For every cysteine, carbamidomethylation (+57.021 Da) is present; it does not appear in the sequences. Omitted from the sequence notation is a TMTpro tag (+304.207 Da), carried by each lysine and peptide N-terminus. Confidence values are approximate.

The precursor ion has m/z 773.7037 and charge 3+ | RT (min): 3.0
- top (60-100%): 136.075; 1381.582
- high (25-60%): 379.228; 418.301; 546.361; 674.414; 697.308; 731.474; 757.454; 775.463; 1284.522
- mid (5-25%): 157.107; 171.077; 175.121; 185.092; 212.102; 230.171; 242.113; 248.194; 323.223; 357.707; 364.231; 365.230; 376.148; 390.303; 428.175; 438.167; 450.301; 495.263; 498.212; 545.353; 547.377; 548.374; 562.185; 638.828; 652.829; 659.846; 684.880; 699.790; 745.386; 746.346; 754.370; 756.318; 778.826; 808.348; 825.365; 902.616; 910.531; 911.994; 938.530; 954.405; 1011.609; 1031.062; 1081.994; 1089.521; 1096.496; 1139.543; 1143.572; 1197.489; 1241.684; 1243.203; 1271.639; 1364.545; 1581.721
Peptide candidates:
1) IQQTYPSGGEEQAQYCR, secure, 99%
PTMs: only the fixed ones
Chemical formula: C92[13C]7H152N26[15N]2O34S
Precursor error: -1.3 ppm
Explained intensity: 53%
Cleavages seen: 12 of 16
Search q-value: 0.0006
Protein: Programmed cell death 6-interacting protein (PDCD6IP, Q8WUM4)
Protein positions: 25-41
Protein's organism: Homo sapiens
Labelled peaks:
immonium Y	136.075
y12	1381.582
b4-H2O	757.454
b1	418.301
y11	1284.522
b2	546.361
b4	775.463
b3	674.414
y5	697.308
a1	390.303
y7	954.405
y10	1197.489
y3	498.212
y6	825.365
b5	938.530
internal-PSG	242.113
internal-PS	185.092
y1	175.121
y12-NH3	1364.545
y1-H2O	157.107
internal-PSGGE	428.175
y6-NH3	808.348
a5	910.531

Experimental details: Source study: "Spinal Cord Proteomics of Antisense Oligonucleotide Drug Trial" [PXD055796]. The biological source of the sample is Homo sapiens. Conditions of this sample: run type: fraction series; material: spinal cord tissue; extract: high-pH reversed-phase peptide fraction; fraction: 56. Proteolysis was carried out with trypsin. Recorded with HCD fragmentation (instrument: Orbitrap Astral).